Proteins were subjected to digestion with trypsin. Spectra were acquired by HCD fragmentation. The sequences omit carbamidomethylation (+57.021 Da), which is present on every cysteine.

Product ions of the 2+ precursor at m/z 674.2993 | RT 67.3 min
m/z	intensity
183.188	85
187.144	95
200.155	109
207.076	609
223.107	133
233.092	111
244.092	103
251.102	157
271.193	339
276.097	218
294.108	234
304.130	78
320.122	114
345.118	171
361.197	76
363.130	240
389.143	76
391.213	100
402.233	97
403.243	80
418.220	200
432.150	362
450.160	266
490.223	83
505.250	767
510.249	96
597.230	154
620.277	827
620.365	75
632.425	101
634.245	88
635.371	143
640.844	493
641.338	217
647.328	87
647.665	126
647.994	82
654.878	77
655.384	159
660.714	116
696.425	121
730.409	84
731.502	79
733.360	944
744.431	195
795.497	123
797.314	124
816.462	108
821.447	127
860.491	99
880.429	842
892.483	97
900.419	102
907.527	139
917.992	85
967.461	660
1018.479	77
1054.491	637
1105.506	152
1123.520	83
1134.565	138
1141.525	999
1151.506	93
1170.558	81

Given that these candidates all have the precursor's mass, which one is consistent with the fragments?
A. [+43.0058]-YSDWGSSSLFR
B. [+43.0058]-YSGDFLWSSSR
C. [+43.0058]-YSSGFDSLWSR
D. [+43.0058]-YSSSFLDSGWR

Option D.

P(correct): 99%
Fragment annotation: y2 361.197; y3 418.220; y4 505.250; y5 620.277; y6 733.360; y7 880.429; y8 967.461; y9 1054.491; y10 1141.525; b1 207.076; b2 294.108; y10-H2O 1123.520; b2-H2O 276.097; b3-H2O 363.130; b4-H2O 450.160; b5-H2O 597.230